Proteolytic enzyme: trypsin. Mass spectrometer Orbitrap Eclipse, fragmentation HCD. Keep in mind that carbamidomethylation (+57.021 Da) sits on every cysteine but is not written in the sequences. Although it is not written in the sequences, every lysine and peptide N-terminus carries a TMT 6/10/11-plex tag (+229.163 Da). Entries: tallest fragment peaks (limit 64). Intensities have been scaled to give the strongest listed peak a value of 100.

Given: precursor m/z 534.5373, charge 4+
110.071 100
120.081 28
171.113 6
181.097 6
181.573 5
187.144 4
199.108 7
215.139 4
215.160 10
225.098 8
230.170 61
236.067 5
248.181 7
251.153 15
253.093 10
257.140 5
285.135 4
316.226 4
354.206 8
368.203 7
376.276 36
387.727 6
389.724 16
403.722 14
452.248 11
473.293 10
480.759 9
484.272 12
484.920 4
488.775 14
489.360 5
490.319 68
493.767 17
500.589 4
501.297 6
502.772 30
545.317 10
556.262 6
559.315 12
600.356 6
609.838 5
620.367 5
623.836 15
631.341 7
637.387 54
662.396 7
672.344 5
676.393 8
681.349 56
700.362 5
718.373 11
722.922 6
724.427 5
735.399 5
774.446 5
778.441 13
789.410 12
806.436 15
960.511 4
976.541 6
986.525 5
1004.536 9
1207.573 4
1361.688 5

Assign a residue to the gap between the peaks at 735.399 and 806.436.
Subtraction gives 71.037, which matches the residue mass of alanine (A) (71.037).

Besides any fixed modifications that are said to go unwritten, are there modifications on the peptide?
The answer is no.

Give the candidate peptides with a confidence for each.
RDFSAPTLEDHFNK
Est. probability: 99%

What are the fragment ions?
imm(H) = 110.071 | imm(F) = 120.081 | int. PT-CO = 171.113 | int. PT-H2O = 181.097 | int. TL-CO = 187.144 | int. PT = 199.108 | int. TL = 215.139 | int. DH-CO = 225.098 | whole tag = 230.170 | b2^2 = 251.153 | int. DH = 253.093 | int. HF-CO = 257.140 | int. HF = 285.135 | b4^2 = 368.203 | y1 = 376.276 | y4^2 = 387.727 | b5^2 = 403.722 | b6^2 = 452.248 | y2-NH3 = 473.293 | b2-NH3 = 484.272 | y2 = 490.319 | b7-H2O^2 = 493.767 | b2 = 501.297 | b7^2 = 502.772 | int. PTLED = 556.262 | b8^2 = 559.315 | a3 = 620.367 | b9^2 = 623.836 | b3-NH3 = 631.341 | y3 = 637.387 | b10-H2O^2 = 672.344 | b10^2 = 681.349 | b4-NH3 = 718.373 | b4 = 735.399 | y4 = 774.446 | a5 = 778.441 | b5-NH3 = 789.410 | b5 = 806.436 | a7 = 976.541 | b7-H2O = 986.525 | b7 = 1004.536 | b10 = 1361.688